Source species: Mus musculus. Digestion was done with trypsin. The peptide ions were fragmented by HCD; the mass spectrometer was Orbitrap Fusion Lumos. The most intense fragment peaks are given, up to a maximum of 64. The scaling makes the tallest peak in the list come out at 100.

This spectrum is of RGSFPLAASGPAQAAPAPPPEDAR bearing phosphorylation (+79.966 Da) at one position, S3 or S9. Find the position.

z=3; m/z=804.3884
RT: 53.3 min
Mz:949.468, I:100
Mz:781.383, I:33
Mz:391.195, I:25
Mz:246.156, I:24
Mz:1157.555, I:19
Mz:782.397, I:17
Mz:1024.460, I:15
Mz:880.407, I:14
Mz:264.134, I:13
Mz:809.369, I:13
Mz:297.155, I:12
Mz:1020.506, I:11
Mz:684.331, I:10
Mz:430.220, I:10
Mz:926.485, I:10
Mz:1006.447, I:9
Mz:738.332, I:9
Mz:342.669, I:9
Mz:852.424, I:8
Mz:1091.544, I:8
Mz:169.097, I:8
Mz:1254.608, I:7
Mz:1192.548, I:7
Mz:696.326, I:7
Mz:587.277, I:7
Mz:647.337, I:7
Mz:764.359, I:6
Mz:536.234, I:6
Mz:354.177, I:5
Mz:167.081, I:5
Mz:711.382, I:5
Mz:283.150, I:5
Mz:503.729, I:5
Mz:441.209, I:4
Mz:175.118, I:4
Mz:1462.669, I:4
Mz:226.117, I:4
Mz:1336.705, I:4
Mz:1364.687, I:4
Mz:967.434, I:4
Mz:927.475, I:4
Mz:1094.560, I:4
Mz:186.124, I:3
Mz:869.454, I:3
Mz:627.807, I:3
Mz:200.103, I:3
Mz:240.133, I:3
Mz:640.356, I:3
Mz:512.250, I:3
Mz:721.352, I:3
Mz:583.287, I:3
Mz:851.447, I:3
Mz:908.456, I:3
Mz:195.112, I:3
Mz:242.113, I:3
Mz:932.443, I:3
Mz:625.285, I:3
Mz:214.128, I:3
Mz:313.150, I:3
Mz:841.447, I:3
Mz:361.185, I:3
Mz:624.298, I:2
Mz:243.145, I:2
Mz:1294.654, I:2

Assigned site S3: RGS(ph)FPLAASGPAQAAPAPPPEDAR. The evidence from b6 at 738.332, b7 at 809.369 and b8 at 880.407 fits S3 and not S9.

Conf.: 99%
Assignments: 175.118 = y1, 246.156 = y2, 361.185 = y3, 587.277 = y5, 684.331 = y6, 342.669 = y6^2, 781.383 = y7, 391.195 = y7^2, 852.424 = y8, 949.468 = y9, 1020.506 = y10, 1091.544 = y11, 214.128 = b2, 738.332 = b6, 809.369 = b7, 880.407 = b8, 967.434 = b9, 1024.460 = b10, 1192.548 = b12, 696.326 = b14^2, 1462.669 = b15, 764.359 = y7-NH3, 932.443 = y9-NH3, 283.150 = b3-H3PO4, 430.220 = b4-H3PO4, 640.356 = b6-H3PO4, 869.454 = b9-H3PO4, 926.485 = b10-H3PO4, 1006.447 = b10-H2O, 503.729 = b10-H2O^2, 1094.560 = b12-H3PO4, 647.337 = b14-H3PO4^2, 169.097 = int. PA, 195.112 = int. PP, 200.103 = int. AQ, 226.117 = int. GPA, 240.133 = int. AAP, 242.113 = int. SGP, 297.155 = int. PAQ, 313.150 = int. ASGP, 354.177 = int. GPAQ, 536.234 = int. PPPED